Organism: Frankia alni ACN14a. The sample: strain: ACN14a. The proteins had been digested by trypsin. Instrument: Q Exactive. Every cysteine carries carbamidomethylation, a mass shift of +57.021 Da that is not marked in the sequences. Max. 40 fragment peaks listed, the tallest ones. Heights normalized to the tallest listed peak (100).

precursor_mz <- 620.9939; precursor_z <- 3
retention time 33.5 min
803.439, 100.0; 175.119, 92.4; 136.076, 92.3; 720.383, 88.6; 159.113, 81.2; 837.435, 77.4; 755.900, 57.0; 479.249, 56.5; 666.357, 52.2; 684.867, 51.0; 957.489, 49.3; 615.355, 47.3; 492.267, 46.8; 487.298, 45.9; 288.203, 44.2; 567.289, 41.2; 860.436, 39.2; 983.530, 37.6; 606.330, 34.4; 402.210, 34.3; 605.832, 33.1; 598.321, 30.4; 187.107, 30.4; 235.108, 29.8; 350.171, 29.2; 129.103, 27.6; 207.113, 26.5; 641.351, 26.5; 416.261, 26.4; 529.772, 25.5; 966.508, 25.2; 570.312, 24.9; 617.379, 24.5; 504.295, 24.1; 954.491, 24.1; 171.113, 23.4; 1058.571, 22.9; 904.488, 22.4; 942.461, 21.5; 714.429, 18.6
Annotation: 175.119 (y1), 567.289 (y4), 666.357 (y5), 402.210 (y6++), 860.436 (y7), 957.489 (y8), 479.249 (y8++), 529.772 (y9++), 504.295 (b4), 617.379 (b5), 803.439 (b7), 904.488 (b8), 1058.571 (b10), 598.321 (b11++), 983.530 (b9-H2O), 492.267 (b9-H2O++), 207.113 (internal SF-CO), 235.108 (internal SF), 136.076 (immonium Y)
Possible peptides:
1. RSFILADTPGHVQYTR	0.99
Formula: C83H129N25O24; Calculated monoisotopic mass: 1859.9642 Da; Bonds covered: 9 of 15; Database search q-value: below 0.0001; Protein: sulfate adenylyltransferase (cysN, Q0RNX8); Measured neutral mass: 1859.960 Da; Order taken from the database: R1-I4, A6-D7, Q13-T15